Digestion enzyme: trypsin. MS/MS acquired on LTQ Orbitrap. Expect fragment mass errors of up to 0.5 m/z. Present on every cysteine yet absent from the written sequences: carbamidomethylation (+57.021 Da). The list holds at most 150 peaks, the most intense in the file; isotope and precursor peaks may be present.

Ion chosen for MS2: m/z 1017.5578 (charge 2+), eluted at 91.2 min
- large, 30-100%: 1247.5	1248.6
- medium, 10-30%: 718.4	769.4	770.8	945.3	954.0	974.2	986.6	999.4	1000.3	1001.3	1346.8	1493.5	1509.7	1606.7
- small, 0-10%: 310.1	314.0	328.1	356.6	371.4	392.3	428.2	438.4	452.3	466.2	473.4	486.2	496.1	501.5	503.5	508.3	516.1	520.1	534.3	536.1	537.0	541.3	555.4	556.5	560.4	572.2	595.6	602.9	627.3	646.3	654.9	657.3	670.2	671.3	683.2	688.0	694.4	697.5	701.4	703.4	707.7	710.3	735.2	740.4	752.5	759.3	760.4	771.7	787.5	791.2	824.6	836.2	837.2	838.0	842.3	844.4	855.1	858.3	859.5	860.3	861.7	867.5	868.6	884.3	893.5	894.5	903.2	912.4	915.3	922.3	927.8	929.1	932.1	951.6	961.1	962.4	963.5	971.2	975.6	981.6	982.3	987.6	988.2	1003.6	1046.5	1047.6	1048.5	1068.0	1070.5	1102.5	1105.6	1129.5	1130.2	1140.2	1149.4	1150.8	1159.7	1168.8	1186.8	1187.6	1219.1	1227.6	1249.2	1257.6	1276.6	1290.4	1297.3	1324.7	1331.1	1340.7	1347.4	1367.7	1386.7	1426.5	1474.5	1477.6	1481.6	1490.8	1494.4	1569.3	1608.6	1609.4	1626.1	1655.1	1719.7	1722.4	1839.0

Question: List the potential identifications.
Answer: NTVILFVPQQEAWVVER(+6.02) (firm)

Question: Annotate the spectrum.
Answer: y10 1247.5, y11 1346.8, y12 1493.5, y13 1606.7, y14 1719.7, b4 428.2, b5 541.3, b7 787.5, b12 1340.7, y3-17 392.3, b6-17 671.3, b7-18 769.4, b8-17 867.5, b13-17 1509.7, a7 759.3, y10 13C 1248.6, y12 13C 1494.4

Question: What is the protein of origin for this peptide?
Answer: Stomatin-like protein 2, mitochondrial (Stoml2, Q99JB2), residues 35 to 51.

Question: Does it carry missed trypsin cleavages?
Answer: There are none.